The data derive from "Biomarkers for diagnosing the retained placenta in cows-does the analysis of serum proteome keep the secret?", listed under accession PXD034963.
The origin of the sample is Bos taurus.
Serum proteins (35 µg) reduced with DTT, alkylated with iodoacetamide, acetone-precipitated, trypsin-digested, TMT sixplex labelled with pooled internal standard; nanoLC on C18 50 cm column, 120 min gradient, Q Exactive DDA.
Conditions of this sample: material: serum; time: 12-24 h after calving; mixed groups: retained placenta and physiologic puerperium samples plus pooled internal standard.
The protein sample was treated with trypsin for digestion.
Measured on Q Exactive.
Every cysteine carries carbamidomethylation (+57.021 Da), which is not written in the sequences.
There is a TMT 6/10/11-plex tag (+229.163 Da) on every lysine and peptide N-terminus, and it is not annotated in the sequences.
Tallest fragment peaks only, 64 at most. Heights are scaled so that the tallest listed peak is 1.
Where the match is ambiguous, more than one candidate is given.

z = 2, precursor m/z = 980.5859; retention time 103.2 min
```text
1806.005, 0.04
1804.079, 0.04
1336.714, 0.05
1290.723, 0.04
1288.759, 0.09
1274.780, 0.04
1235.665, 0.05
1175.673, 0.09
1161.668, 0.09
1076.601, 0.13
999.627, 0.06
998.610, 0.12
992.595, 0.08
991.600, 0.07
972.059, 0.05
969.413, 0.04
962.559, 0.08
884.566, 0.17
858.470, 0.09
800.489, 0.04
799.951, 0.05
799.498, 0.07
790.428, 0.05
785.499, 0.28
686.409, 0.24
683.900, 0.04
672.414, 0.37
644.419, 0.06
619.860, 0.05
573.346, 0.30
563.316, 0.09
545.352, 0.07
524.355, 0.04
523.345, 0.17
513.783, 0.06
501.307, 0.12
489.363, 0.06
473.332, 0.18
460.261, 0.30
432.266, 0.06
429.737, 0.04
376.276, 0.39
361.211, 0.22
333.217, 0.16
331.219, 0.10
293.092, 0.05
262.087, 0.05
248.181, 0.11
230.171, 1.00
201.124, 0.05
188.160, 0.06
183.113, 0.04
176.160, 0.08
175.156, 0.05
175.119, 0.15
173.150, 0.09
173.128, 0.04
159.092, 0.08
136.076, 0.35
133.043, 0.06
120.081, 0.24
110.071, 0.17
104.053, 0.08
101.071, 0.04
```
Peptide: TELVLVNYIYFK
Estimated confidence: 0.99
Modified residues: only the fixed ones; Formula: C90[13C]8H152N16[15N]2O23; Theoretical neutral mass: 1959.1487 Da; Bonds covered: 11 of 11; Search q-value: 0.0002; Observed mass: 1959.157 Da; Order taken from the database: none
Peak labels: 230.171: tag ion, 376.276: y1, 672.414: b4, 136.076: imm Y, 460.261: b2, 573.346: b3, 785.499: b5, 120.081: imm F, 686.409: y3, 523.345: y2, 884.566: b6, 1076.601: y6, 998.610: b7, 331.219: b1, 1288.759: y8, 1175.673: y7, 1161.668: b8, 962.559: y5, 799.498: y4, 545.352: a3, 644.419: a4, 432.266: a2